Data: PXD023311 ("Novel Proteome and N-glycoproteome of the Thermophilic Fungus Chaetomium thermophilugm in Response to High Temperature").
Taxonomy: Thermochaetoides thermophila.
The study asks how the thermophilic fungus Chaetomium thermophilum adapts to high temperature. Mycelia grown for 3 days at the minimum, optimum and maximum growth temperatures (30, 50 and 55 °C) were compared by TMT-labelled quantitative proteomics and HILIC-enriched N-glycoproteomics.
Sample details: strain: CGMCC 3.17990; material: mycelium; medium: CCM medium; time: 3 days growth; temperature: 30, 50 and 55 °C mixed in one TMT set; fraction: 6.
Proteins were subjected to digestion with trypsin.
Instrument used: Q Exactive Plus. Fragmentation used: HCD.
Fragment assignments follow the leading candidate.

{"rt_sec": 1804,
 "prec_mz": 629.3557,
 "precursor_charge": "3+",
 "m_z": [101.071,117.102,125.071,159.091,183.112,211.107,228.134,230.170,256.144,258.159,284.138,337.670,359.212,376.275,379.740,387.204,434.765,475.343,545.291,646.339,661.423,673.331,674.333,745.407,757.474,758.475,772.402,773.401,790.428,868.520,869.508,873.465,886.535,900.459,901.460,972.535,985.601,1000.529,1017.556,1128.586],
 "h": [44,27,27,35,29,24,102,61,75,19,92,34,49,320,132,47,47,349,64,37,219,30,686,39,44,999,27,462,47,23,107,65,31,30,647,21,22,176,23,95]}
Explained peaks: 376.28 = y1 +K[+229.1629] | 475.34 = y2 +V | 661.42 = y3 +W | 758.48 = y4 +P | 379.74 = y4 2+ | 886.54 = y5 +Q | 985.60 = y6 +V | 359.21 = b1 +[+229.1629]-E | 545.29 = b2 +W | 674.33 = b3 +E | 773.40 = b4 +V | 901.46 = b5 +Q | 1000.53 = b6 +V | 1128.59 = b7 +Q | 869.51 = y5-NH3 | 646.34 = a3 | 745.41 = a4 | 873.47 = a5 | 972.54 = a6 | 228.13 = int(VQ) | 256.14 = int(PW-CO) | 284.14 = int(PW) | 101.07 = imm(Q) | 159.09 = imm(W) | 230.17 = whole tag
Likeliest peptide: [+229.1629]-EWEVQVQPWVK[+229.1629] (prob. 99%)
Calculated monoisotopic mass: 1885.0504 Da
Precursor mass error: -2.7 ppm
Share of listed intensity explained: 91%
Backbone bonds with an ion: 10 of 10
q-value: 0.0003
Protein: H/ACA ribonucleoprotein complex subunit 2 (CTHT_0063460, G0SEE5)
Residues: 260-270
Protein's organism: Chaetomium thermophilum
Stretches of unproven order: none